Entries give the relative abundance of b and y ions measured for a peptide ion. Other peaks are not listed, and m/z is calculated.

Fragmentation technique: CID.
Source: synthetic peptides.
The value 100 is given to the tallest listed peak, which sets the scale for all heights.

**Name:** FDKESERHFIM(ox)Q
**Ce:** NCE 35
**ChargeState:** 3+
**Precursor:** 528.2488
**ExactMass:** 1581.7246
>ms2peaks
260.624   2 [b4^2+]
263.103   3 [b2]
294.112   15 [y2]
391.198   1 [b3]
407.196   4 [y3]
424.216   6 [y6^2+]
446.712   3 [b7^2+]
515.241   12 [b8^2+]
520.240   9 [b4]
554.264   4 [y4]
588.775   14 [b9^2+]
596.774   10 [y9^2+]
645.317   80 [b10^2+]
660.822   23 [y10^2+]
691.323   4 [y5]
718.835   100 [b11^2+]
736.315   2 [b6]
892.416   8 [b7]

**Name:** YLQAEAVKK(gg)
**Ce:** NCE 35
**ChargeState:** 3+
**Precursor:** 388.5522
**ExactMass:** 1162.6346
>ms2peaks
131.081   1 [y1^2+]
195.129   1 [y2^2+]
244.663   5 [y3^2+]
261.156   22 [y1]
277.155   82 [b2]
280.182   9 [y4^2+]
344.703   9 [y5^2+]
380.222   37 [y6^2+]
405.213   12 [b3]
444.251   100 [y7^2+]
452.250   5 [b8^2+]
476.250   16 [b4]
488.319   23 [y3]
500.793   35 [y8^2+]
559.356   21 [y4]
605.293   7 [b5]
676.330   4 [b6]
688.399   6 [y5]
759.436   4 [y6]
775.398   2 [b7]

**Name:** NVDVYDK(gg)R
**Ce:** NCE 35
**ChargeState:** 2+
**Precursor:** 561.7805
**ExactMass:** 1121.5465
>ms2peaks
175.119   2 [y1]
214.119   29 [b2]
329.146   28 [b3]
397.711   2 [y5^2+]
417.257   57 [y2]
428.214   26 [b4]
455.225   16 [y6^2+]
504.759   35 [y7^2+]
532.284   22 [y3]
591.277   8 [b5]
695.347   71 [y4]
706.304   27 [b6]
794.416   24 [y5]
909.442   100 [y6]
948.442   3 [b7]

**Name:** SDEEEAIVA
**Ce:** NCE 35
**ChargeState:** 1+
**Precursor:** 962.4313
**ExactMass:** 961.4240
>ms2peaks
461.151   2 [b4]
590.194   2 [b5]
661.231   14 [b6]
760.372   5 [y7]
774.315   74 [b7]
873.384   100 [b8]